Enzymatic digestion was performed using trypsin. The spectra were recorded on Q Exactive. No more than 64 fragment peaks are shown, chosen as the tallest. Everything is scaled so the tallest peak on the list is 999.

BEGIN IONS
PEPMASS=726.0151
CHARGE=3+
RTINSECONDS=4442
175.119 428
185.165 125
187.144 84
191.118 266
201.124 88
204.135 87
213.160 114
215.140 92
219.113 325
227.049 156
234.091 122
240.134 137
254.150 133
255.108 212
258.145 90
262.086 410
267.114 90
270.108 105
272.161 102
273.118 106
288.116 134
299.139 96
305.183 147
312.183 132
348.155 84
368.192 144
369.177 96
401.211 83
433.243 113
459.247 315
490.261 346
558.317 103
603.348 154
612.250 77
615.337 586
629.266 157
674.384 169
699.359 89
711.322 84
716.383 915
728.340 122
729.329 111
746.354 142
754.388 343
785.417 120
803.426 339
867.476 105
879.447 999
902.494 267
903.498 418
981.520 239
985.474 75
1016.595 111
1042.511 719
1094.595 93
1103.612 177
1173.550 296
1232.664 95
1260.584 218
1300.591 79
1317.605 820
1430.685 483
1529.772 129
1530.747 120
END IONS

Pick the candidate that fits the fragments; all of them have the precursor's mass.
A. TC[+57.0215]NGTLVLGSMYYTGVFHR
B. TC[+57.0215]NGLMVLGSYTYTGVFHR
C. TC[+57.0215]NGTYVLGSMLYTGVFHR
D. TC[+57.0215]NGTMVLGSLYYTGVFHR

Candidate A. Matches among the b and y ions: 13 for A, 8 for B, 8 for C and 9 for D.

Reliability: 99%
Identified fragments: 175.119: y1 | 185.165: internal LV-CO | 187.144: internal TL-CO | 213.160: internal LV | 215.140: internal TL | 234.091: a2 | 240.134: internal LGS-H2O | 254.150: internal GTL-H2O | 255.108: internal NGT-H2O | 258.145: internal LGS | 262.086: b2 | 272.161: internal GTL | 273.118: internal NGT | 459.247: y3 | 558.317: y4 | 615.337: y5 | 629.266: b6-H2O | 699.359: y6-NH3 | 716.383: y6 | 728.340: b7-H2O | 729.329: b7-NH3 | 746.354: b7 | 879.447: y7 | 985.474: b10-H2O | 1042.511: y8 | 1173.550: y9 | 1260.584: y10 | 1317.605: y11 | 1430.685: y12
Probable co-eluting peptide: FAESLVEAIGGATGK (2+, m/z 725.38): 204.135: y2 | 219.113: b2 | 305.183: y3 | 348.155: b3 | 433.243: y5 | 490.261: y6 | 603.348: y7 | 674.384: y8 | 803.426: y9 | 902.494: y10